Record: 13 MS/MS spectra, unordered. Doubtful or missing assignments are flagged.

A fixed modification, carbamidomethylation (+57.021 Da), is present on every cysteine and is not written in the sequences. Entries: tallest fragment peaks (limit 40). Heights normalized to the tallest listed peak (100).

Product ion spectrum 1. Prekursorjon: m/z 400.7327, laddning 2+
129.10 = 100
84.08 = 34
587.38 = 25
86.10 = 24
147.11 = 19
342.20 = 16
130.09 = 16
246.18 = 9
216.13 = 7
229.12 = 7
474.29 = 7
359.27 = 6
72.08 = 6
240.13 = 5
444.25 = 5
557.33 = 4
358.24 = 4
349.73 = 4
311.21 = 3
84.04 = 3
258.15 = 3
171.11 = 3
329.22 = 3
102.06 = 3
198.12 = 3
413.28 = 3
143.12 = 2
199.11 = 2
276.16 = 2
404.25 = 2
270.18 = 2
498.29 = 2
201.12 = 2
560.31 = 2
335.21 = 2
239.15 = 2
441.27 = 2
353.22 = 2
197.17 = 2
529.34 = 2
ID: unassigned

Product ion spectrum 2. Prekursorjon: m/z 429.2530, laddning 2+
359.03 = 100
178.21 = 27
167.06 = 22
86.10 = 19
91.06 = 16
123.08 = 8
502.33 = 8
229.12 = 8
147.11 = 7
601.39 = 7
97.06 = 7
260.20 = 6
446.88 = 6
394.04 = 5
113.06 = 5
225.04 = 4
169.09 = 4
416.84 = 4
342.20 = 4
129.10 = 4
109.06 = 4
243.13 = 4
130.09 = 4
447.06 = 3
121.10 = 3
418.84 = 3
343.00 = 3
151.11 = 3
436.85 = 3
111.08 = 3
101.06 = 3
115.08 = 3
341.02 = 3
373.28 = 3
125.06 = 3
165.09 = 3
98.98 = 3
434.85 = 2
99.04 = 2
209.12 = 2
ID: none found

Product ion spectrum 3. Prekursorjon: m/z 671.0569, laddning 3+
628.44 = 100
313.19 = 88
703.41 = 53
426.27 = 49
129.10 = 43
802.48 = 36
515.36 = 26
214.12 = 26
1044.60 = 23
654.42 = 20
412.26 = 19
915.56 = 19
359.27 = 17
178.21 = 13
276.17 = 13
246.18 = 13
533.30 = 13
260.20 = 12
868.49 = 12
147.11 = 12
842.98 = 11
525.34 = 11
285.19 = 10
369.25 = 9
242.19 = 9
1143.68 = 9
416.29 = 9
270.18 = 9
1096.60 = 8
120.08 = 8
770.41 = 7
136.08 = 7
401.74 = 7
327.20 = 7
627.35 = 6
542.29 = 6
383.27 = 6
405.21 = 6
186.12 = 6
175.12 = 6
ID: [Acetyl]-GIIKVGQEVEIVGIKETR as its M+1 isotope
Confidence: high, 85%
Runners-up: [Acetyl]-GIIKVGQ[Deamidated]EVEIVGIKETR (very low, 10%)
The extra dalton could be deamidation or an isotope peak.
Calculated monoisotopic mass: 2009.1521 Da
Order not fixed by the main ion series: G1-I3, K4-E8, G13-I14
What each peak is (first sequence): 175.12 = y1+ | 270.18 = int IVG | 276.17 = y2+ | 285.19 = int KVG | 383.27 = int IVGI | 401.74 = y7++ | 405.21 = y3+ | 533.30 = y4+ | 703.41 = y6+ | 802.48 = y7+ | 842.98 = y15++ | 915.56 = y8+ | 1044.60 = y9+ | 1143.68 = y10+

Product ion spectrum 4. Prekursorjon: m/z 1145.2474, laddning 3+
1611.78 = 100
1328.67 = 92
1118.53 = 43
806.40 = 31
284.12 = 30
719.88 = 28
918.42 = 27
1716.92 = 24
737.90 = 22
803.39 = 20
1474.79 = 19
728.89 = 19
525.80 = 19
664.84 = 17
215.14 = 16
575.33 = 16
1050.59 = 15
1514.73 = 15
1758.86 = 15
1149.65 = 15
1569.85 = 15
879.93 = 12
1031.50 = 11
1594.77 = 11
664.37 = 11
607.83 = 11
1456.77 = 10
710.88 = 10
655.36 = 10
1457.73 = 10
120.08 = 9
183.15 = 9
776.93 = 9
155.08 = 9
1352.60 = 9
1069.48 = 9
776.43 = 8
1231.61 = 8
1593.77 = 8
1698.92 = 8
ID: no reliable match

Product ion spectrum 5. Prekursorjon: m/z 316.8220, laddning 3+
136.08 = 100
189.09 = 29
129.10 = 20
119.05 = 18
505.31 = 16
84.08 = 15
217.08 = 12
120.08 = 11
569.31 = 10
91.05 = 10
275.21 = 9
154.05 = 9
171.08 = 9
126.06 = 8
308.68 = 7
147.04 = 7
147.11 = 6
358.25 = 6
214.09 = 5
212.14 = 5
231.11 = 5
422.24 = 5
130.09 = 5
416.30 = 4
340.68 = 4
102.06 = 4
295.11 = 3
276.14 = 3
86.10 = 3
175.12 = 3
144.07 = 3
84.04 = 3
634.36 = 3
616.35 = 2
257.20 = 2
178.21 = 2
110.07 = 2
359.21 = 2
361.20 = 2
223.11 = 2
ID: YSEFM[Oxidation]KK
Confidence: very high, 99%
Calculated monoisotopic mass: 947.4423 Da
Order not fixed by the main ion series: Y1-E3
What each peak is: 84.04 = immonium E-H2O | 84.08 = immonium K-NH3 | 102.06 = immonium E | 120.08 = immonium F | 129.10 = y1-H2O+ | 130.09 = y1-NH3+ | 136.08 = immonium Y | 147.11 = y1+ | 189.09 = int SE-CO | 217.08 = int SE | 223.11 = a2+ | 257.20 = y2-H2O+ | 275.21 = y2+ | 276.14 = int M[Oxidation]K | 295.11 = int FM[Oxidation] | 340.68 = y5-H2O++ | 358.25 = y3-CH4SO+ | 422.24 = y3+ | 505.31 = y4-CH4SO+ | 569.31 = y4+ | 634.36 = y5-CH4SO+

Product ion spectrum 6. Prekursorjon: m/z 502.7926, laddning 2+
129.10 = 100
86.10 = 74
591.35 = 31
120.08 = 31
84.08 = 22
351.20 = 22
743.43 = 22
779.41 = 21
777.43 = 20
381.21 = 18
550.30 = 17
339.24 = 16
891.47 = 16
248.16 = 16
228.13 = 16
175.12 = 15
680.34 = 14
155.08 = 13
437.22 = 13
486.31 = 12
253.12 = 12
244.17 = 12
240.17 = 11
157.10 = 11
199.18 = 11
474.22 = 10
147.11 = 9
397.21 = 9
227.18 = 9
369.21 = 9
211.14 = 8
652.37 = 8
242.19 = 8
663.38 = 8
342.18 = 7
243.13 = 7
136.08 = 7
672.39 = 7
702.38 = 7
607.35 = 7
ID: none found

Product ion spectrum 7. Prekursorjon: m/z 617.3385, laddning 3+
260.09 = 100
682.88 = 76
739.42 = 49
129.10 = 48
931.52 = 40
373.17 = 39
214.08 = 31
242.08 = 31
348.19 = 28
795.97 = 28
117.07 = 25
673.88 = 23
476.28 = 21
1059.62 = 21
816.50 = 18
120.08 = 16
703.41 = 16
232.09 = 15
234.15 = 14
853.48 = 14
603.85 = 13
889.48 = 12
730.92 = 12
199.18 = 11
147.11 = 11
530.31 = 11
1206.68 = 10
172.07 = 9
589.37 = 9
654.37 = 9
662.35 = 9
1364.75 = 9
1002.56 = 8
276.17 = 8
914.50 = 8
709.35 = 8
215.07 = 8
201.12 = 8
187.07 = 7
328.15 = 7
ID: no peptide assigned

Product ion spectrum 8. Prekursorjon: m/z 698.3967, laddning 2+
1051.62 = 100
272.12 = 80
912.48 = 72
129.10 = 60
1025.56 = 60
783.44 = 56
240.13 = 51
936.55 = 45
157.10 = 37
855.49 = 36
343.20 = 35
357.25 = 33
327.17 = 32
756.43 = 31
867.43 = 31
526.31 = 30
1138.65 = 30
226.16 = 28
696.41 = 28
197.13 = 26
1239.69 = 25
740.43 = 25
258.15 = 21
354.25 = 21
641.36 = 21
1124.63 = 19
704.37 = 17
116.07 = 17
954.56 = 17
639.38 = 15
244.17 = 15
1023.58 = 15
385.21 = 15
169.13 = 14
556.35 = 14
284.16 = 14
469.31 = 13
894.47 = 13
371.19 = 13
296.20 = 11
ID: [Acetyl]-LTSPVVAESPKKP as its M+1 isotope
Confidence: high, 90%
Calculated monoisotopic mass: 1393.7817 Da
Order not fixed by the main ion series: P10-K11
What each peak is: 116.07 = y1+ | 226.16 = y2-H2O+ | 244.17 = y2+ | 284.16 = int SPV | 296.20 = int PVV | 343.20 = y6++ | 354.25 = y3-H2O+ | 385.21 = int TSPV | 469.31 = y4+ | 526.31 = y10++ | 556.35 = y5+ | 756.43 = y7+ | 855.49 = y8+ | 936.55 = y9-H2O+ | 954.56 = y9+ | 1051.62 = y10+ | 1138.65 = y11+ | 1239.69 = y12+

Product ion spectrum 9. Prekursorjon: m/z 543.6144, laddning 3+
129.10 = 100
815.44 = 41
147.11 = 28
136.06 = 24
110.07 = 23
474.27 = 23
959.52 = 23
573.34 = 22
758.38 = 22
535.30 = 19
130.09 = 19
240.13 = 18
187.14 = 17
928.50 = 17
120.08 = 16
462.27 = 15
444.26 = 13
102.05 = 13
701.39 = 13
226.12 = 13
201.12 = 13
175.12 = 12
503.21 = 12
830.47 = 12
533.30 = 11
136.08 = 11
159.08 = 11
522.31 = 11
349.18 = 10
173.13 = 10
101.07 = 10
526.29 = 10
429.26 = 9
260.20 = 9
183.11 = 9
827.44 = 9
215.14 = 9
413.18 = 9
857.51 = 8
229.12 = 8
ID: LSEDQKTHLDW[Oxidation]LK
Confidence: very high, 99%
Calculated monoisotopic mass: 1627.8206 Da
Order not fixed by the main ion series: E3-T7, H8-D10
What each peak is: 101.07 = immonium Q | 102.05 = immonium E | 110.07 = immonium H | 129.10 = y1-H2O+ | 130.09 = y1-NH3+ | 147.11 = y1+ | 173.13 = a2+ | 183.11 = b2-H2O+ | 201.12 = b2+ | 260.20 = y2+ | 444.26 = y3-H2O+ | 462.27 = y3+ | 758.38 = y12++ | 827.44 = y6+

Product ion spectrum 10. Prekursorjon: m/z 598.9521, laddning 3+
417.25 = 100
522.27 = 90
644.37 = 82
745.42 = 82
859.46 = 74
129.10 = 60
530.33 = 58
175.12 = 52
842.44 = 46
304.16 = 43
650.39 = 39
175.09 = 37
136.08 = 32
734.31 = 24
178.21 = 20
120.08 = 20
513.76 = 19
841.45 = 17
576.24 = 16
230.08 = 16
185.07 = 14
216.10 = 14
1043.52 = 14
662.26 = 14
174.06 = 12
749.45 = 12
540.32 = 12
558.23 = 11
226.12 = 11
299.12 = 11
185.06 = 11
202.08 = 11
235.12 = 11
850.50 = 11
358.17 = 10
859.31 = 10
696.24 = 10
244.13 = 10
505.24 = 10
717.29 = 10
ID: none found

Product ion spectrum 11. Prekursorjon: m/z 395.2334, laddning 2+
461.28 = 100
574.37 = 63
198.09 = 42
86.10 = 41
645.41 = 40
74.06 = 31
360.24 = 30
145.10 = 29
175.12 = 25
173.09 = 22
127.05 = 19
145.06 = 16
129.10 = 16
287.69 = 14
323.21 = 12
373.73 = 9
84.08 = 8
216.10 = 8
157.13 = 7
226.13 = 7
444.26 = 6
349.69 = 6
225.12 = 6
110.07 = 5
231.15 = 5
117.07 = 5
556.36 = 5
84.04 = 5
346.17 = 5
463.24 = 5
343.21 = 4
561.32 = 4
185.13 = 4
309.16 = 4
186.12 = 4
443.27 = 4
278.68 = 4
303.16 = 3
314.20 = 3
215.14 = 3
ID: [Acetyl]-TALTGKR as its M+1 isotope
Confidence: high, 90%
Calculated monoisotopic mass: 787.4552 Da
Order not fixed by the main ion series: G5-K6
What each peak is: 74.06 = immonium T | 84.08 = immonium K-NH3 | 86.10 = immonium L/I | 157.13 = int AL-CO | 175.12 = y1+ | 185.13 = int AL | 186.12 = int GK | 215.14 = int LT | 231.15 = y4++ | 278.68 = y5-H2O++ | 287.69 = y5++ | 314.20 = y6-H2O++ | 323.21 = y6++ | 343.21 = y3-NH3+ | 360.24 = y3+ | 443.27 = y4-H2O+ | 444.26 = y4-NH3+ | 461.28 = y4+ | 556.36 = y5-H2O+ | 574.37 = y5+ | 645.41 = y6+

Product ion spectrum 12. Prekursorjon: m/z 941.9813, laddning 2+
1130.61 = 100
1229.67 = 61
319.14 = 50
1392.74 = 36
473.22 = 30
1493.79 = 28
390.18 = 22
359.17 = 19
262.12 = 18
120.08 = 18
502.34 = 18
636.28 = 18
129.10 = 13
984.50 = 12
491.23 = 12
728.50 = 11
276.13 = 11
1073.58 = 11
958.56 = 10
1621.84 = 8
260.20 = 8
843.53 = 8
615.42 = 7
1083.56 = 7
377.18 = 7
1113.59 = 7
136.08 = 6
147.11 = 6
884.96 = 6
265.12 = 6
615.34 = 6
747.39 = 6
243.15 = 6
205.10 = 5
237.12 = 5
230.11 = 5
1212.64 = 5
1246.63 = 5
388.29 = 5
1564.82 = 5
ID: [Acetyl]-AFGATYVGDDDLINKIK as its M+1 isotope
Confidence: very high, 99%
Calculated monoisotopic mass: 1880.9520 Da
Order not fixed by the main ion series: none
What each peak is: 120.08 = immonium F | 129.10 = y1-H2O+ | 136.08 = immonium Y | 147.11 = y1+ | 205.10 = int FG | 230.11 = int GAT | 237.12 = int TY-CO | 243.15 = int NK | 260.20 = y2+ | 265.12 = int TY | 276.13 = int FGA | 377.18 = int FGAT | 388.29 = y3+ | 502.34 = y4+ | 615.34 = y11++ | 615.42 = y5+ | 728.50 = y6+ | 747.39 = y13++ | 843.53 = y7+ | 884.96 = y16++ | 958.56 = y8+ | 1073.58 = y9+ | 1113.59 = y10-NH3+ | 1130.61 = y10+ | 1212.64 = y11-NH3+ | 1229.67 = y11+ | 1392.74 = y12+ | 1493.79 = y13+ | 1564.82 = y14+ | 1621.84 = y15+

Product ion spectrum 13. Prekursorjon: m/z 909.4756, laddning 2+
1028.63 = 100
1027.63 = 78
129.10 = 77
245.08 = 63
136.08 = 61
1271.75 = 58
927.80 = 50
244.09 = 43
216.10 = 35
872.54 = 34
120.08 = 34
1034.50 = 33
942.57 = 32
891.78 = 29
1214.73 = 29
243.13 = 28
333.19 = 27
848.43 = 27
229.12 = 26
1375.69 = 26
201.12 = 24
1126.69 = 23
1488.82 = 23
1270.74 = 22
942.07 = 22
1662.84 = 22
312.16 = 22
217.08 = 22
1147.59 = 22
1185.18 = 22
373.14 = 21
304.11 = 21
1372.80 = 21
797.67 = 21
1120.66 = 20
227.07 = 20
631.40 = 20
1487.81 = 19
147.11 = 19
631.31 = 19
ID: no confident match

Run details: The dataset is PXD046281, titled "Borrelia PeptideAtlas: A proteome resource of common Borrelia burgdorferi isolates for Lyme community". Organism: Borreliella burgdorferi. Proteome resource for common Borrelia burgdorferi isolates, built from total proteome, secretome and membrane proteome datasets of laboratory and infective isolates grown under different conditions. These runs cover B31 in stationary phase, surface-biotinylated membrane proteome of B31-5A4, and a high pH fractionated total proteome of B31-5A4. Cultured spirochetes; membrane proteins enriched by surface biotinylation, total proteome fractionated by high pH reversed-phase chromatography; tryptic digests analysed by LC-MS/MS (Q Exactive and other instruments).